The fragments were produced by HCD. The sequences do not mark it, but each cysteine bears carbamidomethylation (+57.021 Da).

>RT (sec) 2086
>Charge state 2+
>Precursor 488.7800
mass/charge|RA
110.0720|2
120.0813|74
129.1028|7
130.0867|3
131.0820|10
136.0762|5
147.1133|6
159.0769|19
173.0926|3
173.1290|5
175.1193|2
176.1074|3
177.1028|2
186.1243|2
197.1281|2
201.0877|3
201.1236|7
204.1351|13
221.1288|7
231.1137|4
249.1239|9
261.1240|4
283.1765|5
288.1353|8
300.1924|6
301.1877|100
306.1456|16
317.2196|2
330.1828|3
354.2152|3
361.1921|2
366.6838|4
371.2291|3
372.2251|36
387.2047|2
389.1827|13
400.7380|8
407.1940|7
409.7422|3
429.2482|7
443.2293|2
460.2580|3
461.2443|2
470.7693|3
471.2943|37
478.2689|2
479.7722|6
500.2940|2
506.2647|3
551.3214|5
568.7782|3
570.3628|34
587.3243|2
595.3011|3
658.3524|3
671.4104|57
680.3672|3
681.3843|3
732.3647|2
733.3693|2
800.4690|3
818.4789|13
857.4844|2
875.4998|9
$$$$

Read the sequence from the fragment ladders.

The precursor, m/z 488.7800 with charge state 2+, has neutral mass 975.545 Da.

We read the y series from the C-terminus, starting from water plus a proton (19.018):
y1 147.1133: +128.0955 = K
y2 204.1351: +57.0218 = G
y3 301.1877: +97.0526 = P
y4 372.2251: +71.0374 = A
y5 471.2943: +99.0692 = V
y6 570.3628: +99.0685 = V
y7 671.4104: +101.0476 = T
y8 818.4789: +147.0685 = F
y9 875.4998: +57.0209 = G
Interval from the last y ion to the full peptide (MH+): 101.05 = T

b-ion ladder, read starting at the N-terminus, from a single proton (1.007):
b2 159.0769: +158.0696 = a gap that fits A + S, or G + T (order open)
b3 306.1456: +147.0687 = F
b4 407.1940: +101.0484 = T
b5 506.2647: +99.0707 = V

The peptide matched here is TGFTVVAPGK; its mass is calculated as 975.539 Da.

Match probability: 90%
Peak labels: 120.0813 (immonium F), 129.1028 (y1-H2O), 130.0867 (y1-NH3), 131.0820 (a2), 147.1133 (y1), 159.0769 (b2), 173.1290 (internal-TV-CO), 186.1243 (y2-H2O), 201.1236 (internal-TV), 204.1351 (y2), 221.1288 (internal-FT-CO), 231.1137 (internal-FT-H2O), 249.1239 (internal-FT), 283.1765 (y3-H2O), 288.1353 (b3-H2O), 300.1924 (internal-TVV), 301.1877 (y3), 306.1456 (b3), 354.2152 (y4-H2O), 371.2291 (internal-TVVA), 372.2251 (y4), 389.1827 (b4-H2O), 400.7380 (y8-H2O^2), 407.1940 (b4), 409.7422 (y8^2), 429.2482 (y9-H2O^2), 471.2943 (y5), 478.2689 (a5), 479.7722 (prec-H2O^2), 506.2647 (b5), 570.3628 (y6), 587.3243 (b6-H2O), 658.3524 (b7-H2O), 671.4104 (y7), 800.4690 (y8-H2O), 818.4789 (y8), 857.4844 (y9-H2O), 875.4998 (y9)